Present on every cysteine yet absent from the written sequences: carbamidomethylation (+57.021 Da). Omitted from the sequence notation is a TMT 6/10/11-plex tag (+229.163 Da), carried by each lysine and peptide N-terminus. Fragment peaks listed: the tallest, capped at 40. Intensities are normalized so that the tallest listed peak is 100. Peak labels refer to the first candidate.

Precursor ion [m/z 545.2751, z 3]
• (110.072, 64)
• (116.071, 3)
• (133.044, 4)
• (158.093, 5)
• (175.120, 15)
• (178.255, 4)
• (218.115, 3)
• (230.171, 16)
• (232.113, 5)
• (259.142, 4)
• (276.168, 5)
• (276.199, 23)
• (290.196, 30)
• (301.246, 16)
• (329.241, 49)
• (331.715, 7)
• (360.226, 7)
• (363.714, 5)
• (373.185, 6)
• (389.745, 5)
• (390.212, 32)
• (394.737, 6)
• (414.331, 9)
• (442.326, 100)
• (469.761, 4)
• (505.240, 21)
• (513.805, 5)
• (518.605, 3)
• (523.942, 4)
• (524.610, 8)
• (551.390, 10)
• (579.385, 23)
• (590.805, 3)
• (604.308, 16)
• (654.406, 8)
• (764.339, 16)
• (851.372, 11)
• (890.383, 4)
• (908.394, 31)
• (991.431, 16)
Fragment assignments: 175.120 (y1 +R), 276.168 (y2 +T), 390.212 (y3 +N), 505.240 (y4 +D), 604.308 (y5 +V), 764.339 (y6 +C), 851.372 (y7 +S), 908.394 (y8 +G), 329.241 (b1 +V), 442.326 (b2 +L), 579.385 (b3 +H), 290.196 (b3^2), 363.714 (b4^2 +M(ox)), 158.093 (y1-17), 259.142 (y2-17), 373.185 (y3-17), 890.383 (y8-18), 991.431 (y9-64), 301.246 (a1), 414.331 (a2), 551.390 (a3), 523.942 (precursor-64^3), 110.072 (imm H), 133.044 (imm C(cam)), 230.171 (whole tag)
Likeliest peptide: VLHM(ox)GSCVDNTR (0.99)
Chemical formula: C63[13C]4H113N20[15N]O22S2 | Monoisotopic mass: 1632.7915 Da | Error: +7.3 ppm | Matched intensity: 85% | Bond coverage: 11 of 11 | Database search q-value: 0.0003 | Neutral mass: 1632.803 Da | Specificity: one end was not made by the enzyme

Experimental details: The origin of the sample is Desulfitobacterium hafniense DCB-2. Sample conditions: strain: DCB-2; material: cells; extract: OFF-Gel peptide fraction; fraction: 09. Proteins were cut into peptides with trypsin. Instrument: Orbitrap Fusion Lumos (fragmentation by HCD).